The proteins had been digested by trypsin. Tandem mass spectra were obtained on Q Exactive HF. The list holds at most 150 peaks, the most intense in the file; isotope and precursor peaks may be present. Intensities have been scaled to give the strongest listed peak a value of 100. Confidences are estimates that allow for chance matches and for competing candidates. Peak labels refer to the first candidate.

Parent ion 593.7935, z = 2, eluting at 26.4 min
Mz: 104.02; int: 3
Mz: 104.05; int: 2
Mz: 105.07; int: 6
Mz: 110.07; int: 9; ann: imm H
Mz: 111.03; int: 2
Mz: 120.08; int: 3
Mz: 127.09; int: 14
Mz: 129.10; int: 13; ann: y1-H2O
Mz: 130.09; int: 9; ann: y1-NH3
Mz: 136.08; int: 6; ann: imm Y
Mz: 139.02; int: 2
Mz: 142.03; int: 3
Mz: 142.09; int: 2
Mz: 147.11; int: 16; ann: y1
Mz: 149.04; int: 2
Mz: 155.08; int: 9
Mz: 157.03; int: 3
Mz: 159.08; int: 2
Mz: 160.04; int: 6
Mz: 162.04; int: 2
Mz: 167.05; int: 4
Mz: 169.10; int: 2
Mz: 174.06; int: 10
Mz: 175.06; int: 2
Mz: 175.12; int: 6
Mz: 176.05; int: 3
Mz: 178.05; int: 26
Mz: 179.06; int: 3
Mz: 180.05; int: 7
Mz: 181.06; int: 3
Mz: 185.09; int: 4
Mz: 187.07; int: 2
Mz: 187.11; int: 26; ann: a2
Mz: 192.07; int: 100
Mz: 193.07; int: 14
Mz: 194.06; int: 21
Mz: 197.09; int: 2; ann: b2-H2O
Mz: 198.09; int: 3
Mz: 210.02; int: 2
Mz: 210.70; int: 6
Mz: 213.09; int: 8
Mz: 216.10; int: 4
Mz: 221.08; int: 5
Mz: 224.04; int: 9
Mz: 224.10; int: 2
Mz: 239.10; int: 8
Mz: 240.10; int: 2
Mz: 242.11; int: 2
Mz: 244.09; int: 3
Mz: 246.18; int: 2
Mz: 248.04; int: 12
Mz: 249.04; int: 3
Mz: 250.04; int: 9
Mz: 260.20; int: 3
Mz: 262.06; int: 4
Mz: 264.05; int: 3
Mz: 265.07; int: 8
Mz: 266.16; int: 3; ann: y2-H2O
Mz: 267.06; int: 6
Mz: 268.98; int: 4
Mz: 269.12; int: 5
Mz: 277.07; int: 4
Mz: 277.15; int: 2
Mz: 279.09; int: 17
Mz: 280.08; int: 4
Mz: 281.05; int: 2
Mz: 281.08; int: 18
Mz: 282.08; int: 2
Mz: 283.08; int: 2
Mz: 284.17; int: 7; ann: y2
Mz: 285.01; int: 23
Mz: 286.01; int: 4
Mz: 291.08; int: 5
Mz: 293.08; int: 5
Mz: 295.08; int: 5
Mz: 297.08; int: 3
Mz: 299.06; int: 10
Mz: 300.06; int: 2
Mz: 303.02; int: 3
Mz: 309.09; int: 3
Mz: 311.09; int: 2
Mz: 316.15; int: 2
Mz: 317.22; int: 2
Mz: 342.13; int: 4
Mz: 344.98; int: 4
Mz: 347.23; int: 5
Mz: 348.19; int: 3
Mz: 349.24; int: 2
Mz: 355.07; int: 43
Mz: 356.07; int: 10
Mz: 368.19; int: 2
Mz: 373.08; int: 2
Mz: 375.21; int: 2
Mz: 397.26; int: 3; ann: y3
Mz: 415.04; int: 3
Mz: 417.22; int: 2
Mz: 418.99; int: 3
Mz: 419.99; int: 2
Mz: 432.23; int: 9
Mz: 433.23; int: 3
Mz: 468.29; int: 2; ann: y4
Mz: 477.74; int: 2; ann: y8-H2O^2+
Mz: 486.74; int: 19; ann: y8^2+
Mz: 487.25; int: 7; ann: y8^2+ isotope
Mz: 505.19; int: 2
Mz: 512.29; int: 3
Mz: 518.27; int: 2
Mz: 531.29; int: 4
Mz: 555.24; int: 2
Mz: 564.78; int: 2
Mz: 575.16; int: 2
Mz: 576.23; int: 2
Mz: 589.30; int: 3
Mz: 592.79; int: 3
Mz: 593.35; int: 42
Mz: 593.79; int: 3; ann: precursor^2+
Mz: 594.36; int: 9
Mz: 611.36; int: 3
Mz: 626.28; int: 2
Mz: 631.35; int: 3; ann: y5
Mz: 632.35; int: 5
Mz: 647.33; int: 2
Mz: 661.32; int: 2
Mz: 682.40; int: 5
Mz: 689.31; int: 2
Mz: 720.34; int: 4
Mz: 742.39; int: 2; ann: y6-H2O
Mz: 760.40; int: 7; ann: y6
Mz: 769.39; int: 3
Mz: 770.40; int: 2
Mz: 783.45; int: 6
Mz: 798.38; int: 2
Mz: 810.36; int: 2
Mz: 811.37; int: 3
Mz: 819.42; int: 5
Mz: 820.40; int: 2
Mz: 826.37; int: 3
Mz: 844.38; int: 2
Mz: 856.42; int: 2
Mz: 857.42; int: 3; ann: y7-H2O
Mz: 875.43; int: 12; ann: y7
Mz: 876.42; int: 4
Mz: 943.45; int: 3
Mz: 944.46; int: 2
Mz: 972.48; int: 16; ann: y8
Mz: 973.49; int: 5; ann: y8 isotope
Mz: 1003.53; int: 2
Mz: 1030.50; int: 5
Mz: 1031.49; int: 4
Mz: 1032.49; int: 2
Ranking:
- DVPDEYALHK (confidence 99%)
PTMs: none
Chemical formula: C53H79N13O18
Calculated monoisotopic mass: 1185.5666 Da
Backbone bonds with an ion: 8 of 9
Measured neutral mass: 1185.572 Da
Order taken from the database: D1-V2